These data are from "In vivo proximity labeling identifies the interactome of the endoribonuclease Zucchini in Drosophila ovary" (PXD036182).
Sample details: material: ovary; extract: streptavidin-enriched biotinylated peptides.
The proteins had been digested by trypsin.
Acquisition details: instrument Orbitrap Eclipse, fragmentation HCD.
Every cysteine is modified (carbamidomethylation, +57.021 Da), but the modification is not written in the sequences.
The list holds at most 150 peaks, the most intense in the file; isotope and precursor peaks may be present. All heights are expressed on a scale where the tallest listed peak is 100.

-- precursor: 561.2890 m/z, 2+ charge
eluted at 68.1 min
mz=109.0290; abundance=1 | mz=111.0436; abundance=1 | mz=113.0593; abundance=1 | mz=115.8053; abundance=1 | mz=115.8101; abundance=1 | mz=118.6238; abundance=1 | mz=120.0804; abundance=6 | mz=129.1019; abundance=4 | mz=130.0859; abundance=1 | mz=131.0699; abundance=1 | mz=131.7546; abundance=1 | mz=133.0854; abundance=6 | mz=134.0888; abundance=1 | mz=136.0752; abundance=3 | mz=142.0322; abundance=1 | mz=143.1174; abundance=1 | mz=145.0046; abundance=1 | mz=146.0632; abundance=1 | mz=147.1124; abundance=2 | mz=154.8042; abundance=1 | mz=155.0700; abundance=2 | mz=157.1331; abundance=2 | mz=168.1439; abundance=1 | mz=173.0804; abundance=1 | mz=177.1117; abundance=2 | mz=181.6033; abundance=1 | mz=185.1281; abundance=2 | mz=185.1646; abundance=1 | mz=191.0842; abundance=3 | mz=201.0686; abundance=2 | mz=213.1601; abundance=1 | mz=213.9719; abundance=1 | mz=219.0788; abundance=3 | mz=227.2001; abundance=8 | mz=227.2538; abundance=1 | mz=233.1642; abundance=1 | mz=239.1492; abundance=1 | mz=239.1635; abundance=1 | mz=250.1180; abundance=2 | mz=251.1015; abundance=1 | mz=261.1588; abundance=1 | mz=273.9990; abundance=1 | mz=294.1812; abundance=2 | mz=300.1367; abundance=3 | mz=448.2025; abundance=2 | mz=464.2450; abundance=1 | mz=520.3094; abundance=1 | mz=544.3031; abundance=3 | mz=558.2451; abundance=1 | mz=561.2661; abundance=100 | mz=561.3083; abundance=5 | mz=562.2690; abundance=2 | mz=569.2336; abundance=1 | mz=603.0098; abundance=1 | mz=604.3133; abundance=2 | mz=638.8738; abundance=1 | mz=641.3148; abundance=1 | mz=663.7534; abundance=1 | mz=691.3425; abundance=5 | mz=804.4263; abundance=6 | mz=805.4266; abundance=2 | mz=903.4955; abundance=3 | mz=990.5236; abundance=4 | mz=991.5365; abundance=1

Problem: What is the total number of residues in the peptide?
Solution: A total of 9 residues.

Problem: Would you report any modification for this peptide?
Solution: None to report.

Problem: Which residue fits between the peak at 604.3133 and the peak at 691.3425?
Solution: The observed gap, 87.0292, agrees with the residue mass of serine (S), 87.0320.

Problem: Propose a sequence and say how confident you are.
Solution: MSVLSYFFK (very high)

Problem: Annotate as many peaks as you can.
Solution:
imm. F: 120.0804
y1-H2O: 129.1019
y1-NH3: 130.0859
imm. Y: 136.0752
y1: 147.1124
int VL-CO: 185.1646
a2: 191.0842
b2-H2O: 201.0686
int VL: 213.1601
b2: 219.0788
int SY: 251.1015
y2: 294.1812
b3-H2O: 300.1367
y4: 604.3133
y5: 691.3425
y6: 804.4263
y6 13C: 805.4266
y7: 903.4955
y8: 990.5236

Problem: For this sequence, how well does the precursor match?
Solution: The calculated m/z comes out at 561.2886, for an error of +0.7 ppm.